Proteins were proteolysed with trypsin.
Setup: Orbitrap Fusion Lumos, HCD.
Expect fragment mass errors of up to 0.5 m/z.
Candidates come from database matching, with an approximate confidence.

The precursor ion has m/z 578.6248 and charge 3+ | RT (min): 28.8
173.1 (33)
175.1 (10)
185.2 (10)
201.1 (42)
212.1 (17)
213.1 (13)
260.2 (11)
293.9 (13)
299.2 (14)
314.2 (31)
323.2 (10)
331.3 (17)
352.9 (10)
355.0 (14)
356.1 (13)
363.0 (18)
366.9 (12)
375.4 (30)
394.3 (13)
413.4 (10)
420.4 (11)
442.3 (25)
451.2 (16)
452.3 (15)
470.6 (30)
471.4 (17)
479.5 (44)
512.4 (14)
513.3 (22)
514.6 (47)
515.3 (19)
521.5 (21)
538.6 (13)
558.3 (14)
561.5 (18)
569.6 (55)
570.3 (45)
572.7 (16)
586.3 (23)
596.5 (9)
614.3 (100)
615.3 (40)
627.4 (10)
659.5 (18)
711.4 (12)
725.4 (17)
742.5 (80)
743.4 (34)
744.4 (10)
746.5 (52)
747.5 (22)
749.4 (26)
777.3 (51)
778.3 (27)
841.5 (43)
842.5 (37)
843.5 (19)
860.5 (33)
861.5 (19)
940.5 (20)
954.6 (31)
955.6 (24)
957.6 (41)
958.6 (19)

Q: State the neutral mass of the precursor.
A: 1732.853 Da; that is (m/z − 1.00728) times 3.

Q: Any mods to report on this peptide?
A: The answer is no.

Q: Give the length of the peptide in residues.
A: 16 residues long.

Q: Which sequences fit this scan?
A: ANHAGYYPNSTNIALK
Confidence in the match: very high, 99%

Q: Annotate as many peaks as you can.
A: y2 260.2; y3 331.3; y5 558.3; y6 659.5; y7 746.5; y8 860.5; y9 957.6; y9(2+) 479.5; b3 323.2; b4 394.3; b5 451.2; b6 614.3; b7 777.3; b10(2+) 538.6; y9-NH3 940.5; a6 586.3; a7 749.4; precursor-H2O(3+) 572.7; b6 iso1 615.3; y7 iso1 747.5; b7 iso1 778.3; y8 iso1 861.5; y9 iso1 958.6

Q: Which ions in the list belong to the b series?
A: b3, b4, b5, b6, b7 and b10.

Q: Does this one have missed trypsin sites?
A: There are none.